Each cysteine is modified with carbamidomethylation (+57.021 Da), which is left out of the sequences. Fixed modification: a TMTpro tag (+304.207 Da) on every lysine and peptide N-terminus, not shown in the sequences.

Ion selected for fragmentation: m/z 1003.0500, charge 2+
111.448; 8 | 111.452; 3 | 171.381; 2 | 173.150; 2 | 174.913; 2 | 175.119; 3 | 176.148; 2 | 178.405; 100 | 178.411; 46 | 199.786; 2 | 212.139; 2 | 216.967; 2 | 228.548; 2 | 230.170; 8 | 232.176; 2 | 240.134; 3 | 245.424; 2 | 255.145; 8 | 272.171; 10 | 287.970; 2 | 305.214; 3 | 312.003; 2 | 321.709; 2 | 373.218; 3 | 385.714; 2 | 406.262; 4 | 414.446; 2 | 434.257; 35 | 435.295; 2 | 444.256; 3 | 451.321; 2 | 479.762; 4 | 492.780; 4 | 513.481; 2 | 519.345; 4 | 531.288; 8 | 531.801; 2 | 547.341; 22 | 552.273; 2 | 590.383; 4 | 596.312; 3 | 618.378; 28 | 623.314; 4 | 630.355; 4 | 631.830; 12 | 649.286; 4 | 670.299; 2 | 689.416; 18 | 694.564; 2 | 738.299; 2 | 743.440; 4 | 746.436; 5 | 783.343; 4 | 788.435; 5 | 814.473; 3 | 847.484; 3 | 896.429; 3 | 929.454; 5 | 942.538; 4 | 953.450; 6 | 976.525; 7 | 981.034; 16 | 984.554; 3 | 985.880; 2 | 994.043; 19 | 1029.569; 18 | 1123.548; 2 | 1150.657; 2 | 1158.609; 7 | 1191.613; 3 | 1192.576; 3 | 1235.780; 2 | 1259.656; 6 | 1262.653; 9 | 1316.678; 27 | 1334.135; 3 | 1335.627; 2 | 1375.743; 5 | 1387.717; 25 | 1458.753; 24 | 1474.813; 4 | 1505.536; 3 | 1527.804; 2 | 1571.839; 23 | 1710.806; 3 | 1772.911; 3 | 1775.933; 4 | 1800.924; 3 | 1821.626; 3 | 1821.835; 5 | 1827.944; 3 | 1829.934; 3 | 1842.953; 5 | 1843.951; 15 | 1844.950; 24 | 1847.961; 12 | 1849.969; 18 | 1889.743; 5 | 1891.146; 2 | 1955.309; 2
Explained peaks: {"y1": 175.119, "y2-NH3": 255.145, "y2": 272.171, "tag ion": 305.214, "y3": 373.218, "a1": 406.262, "b1": 434.257, "y4": 444.256, "a2": 519.345, "y5": 531.288, "b2": 547.341, "a3": 590.383, "b3": 618.378, "y6": 630.355, "b4": 689.416, "y7": 743.440, "b5": 746.436, "y8": 814.473, "b6": 847.484, "y9": 942.538, "b7": 976.525, "precursor-H2O++": 994.043, "y10": 1029.569, "y11": 1158.609, "b9": 1191.613, "y12": 1259.656, "b10": 1262.653, "y13": 1316.678, "b11": 1375.743, "y14": 1387.717, "y15": 1458.753, "b12": 1474.813, "y16": 1571.839}
ID: ELAAGTESQALVSATPR
Confidence: confident, 99%
Monoisotopic mass: 2004.0812 Da | Error: +2.1 ppm | Share of listed intensity explained: 46% | Bond coverage: 16 of 16 | Protein match: Kinetochore-associated protein NSL1 homolog (NSL1, Q96IY1) | Protein positions: 17-33 | Taxon: Homo sapiens | Observed mass: 2004.085 Da | Order taken from the database: none

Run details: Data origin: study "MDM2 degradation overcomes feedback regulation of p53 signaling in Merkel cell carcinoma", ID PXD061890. Taxon: Homo sapiens. Protein digestion was performed with trypsin. Precursors were fragmented using HCD; instrument: Orbitrap Fusion Lumos.